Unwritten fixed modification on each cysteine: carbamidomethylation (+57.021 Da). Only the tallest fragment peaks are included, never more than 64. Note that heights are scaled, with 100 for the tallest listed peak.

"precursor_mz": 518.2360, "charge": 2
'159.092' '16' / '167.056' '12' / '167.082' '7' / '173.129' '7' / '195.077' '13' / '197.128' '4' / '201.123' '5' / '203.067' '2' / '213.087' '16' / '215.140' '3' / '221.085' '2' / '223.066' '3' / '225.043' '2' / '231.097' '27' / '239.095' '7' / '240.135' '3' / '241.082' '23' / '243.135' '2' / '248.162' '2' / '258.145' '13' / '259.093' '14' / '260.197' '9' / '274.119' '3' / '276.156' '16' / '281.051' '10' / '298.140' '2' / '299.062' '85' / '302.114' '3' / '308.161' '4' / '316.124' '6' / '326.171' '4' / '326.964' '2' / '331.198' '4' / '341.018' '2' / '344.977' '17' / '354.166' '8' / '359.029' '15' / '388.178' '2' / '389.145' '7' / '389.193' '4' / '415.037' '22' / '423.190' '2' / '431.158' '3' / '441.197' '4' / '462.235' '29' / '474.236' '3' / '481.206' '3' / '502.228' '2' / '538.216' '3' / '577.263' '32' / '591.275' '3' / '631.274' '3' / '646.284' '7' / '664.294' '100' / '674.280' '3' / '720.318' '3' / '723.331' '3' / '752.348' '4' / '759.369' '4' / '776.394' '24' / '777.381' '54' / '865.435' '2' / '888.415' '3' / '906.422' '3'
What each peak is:
y2	276.16
y3	462.24
y4	577.26
y5	664.29
y6	777.38
y6(2+)	389.19
y7	906.42
b2	259.09
y2-H2O	258.15
y5-H2O	646.28
y6-H2O	759.37
y7-H2O	888.42
b2-H2O	241.08
b3-H2O	354.17
b4-H2O	441.20
a2	231.10
internal LS-CO	173.13
internal LS	201.12
internal SD	203.07
internal EL-CO	215.14
internal EL	243.14
internal DW-CO	274.12
internal DW	302.11
internal SDW	389.15
internal DWE	431.16
internal LSDW	502.23
imm. W	159.09
Rank 1: EELSDWEK
Posterior probability: 99%
PTMs: none
Formula: C45H66N10O18
Cleavages seen: 6 of 7
Precursor neutral mass: 1034.457 Da

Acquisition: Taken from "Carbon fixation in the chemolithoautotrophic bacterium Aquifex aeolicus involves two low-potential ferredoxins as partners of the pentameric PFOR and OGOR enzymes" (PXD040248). Organism of origin: Aquifex aeolicus. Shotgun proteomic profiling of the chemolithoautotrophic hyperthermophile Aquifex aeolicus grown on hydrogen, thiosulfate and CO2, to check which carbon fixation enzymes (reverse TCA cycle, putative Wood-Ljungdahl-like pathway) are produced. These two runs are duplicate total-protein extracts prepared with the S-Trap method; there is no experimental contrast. Sample details: strain: VF5; material: cells; medium: SME mineral medium with thiosulfate under H2/CO2; time: late exponential phase; extract: total protein extract (5% SDS), S-Trap digestion. Cleavage enzyme: trypsin. Mass spectrometer: Q Exactive. Fragmentation method: HCD.